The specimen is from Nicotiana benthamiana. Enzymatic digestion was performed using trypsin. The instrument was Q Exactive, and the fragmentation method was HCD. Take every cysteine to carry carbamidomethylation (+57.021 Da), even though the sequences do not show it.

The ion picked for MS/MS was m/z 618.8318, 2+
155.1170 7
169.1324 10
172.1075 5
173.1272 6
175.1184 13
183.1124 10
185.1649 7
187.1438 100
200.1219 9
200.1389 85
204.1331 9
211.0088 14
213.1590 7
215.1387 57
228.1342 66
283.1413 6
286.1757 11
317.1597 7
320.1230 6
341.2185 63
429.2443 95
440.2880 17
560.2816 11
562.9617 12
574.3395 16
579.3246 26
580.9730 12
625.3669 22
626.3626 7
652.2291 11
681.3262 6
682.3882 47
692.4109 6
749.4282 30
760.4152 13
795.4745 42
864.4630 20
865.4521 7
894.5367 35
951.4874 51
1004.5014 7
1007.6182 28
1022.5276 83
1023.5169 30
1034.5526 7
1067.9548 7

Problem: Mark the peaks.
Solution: y1 +R at 175.1184; y5 at 579.3246; y6 +I at 692.4109; y7 +G at 749.4282; y8 +D at 864.4630; y9 +S at 951.4874; y10 +A at 1022.5276; b2 +TL at 215.1387; b3 +A at 286.1757; a2 at 187.1438

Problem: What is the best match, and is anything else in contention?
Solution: TLASDGIAGLYR
P(correct): 0.99
Alternatives: none close
Probably mixed in: NILVIGPVPGQK (2+, m/z 617.88): b2 at 228.1342; b3 at 341.2185; y4 at 429.2443; b4 at 440.2880; y6 at 625.3669; y7 at 682.3882; y8 at 795.4745; y9 at 894.5367; y10 at 1007.6182